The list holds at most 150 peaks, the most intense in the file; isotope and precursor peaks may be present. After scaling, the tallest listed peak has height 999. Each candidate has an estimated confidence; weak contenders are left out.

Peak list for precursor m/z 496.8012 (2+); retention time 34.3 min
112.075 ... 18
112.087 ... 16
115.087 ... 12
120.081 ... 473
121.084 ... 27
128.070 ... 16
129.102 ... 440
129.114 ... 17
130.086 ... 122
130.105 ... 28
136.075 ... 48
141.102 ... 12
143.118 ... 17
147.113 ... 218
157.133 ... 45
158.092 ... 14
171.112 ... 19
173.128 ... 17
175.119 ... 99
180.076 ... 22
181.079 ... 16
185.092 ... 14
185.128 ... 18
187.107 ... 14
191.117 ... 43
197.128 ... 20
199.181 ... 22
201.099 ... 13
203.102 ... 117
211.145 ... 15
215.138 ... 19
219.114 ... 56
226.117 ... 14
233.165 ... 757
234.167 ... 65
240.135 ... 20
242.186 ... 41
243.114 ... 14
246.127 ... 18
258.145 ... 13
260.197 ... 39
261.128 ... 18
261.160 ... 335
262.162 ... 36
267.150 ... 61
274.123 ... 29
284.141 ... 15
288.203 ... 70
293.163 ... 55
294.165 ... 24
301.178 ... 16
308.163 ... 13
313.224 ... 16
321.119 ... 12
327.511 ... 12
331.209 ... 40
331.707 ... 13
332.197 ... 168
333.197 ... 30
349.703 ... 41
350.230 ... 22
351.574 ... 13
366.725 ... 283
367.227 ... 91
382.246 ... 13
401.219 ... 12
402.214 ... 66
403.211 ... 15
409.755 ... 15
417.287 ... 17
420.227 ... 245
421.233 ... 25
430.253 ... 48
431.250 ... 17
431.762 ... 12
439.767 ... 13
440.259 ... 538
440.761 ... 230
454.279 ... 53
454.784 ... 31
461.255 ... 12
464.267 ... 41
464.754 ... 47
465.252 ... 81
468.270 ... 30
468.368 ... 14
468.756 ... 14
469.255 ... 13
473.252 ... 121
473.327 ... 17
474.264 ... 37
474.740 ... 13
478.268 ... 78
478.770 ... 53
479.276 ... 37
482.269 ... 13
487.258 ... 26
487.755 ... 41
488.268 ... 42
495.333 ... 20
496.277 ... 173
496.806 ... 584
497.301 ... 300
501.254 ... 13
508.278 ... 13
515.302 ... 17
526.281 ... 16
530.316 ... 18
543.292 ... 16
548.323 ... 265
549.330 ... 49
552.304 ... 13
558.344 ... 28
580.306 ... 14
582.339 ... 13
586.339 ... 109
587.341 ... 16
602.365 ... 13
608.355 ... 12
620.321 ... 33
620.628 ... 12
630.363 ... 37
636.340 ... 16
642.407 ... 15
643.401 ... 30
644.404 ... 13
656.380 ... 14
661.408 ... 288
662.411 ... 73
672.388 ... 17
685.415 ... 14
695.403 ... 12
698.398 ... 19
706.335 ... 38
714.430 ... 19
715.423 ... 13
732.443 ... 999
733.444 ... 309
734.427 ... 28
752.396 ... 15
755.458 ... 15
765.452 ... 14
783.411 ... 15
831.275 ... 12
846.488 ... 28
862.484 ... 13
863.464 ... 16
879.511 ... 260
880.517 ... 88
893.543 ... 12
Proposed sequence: LFALKC(cam)IK - 99%
Modifications: carbamidomethylation on C6
Chemical formula: C47H81N11O10S
Bonds covered: 7 of 7
Peak labels:
m/z 732.443: y(6)
m/z 233.165: a(2)
m/z 440.259: y(7)²⁺
m/z 120.081: immonium F
m/z 129.102: y(1)-H2O
m/z 261.160: b(2)
m/z 733.444: y(6)+i
m/z 661.408: y(5)
m/z 366.725: y(6)²⁺
m/z 548.323: y(4)
m/z 879.511: y(7)
m/z 420.227: y(3)
m/z 440.761: y(7)²⁺+i
m/z 147.113: y(1)
m/z 332.197: b(3)
m/z 130.086: y(1)-NH3
m/z 473.252: internal ALKC(cam)
m/z 367.227: y(6)²⁺+i
m/z 880.517: y(7)+i
m/z 662.411: y(5)+i
m/z 402.214: y(3)-H2O
m/z 234.167: a(2)+i
m/z 219.114: internal FA
m/z 549.330: y(4)+i
m/z 157.133: internal AL-CO
m/z 191.117: internal FA-CO
m/z 242.186: y(2)-H2O
m/z 331.209: y(5)²⁺
m/z 260.197: y(2)
m/z 262.162: b(2)+i
m/z 333.197: b(3)+i
m/z 274.123: internal C(cam)I
m/z 130.105: y(1)-H2O+i
m/z 846.488: b(7)
m/z 121.084: immonium F+i
m/z 421.233: y(3)+i
m/z 246.127: internal C(cam)I-CO
m/z 185.128: internal AL
m/z 515.302: internal LKC(cam)I
m/z 313.224: internal ALK
m/z 715.423: y(6)-NH3
m/z 862.484: y(7)-NH3

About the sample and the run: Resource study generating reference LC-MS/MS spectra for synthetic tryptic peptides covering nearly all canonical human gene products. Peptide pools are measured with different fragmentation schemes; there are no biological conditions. Sample details: run type: standard. The experiment used HCD for fragmentation. Material: synthetic peptides.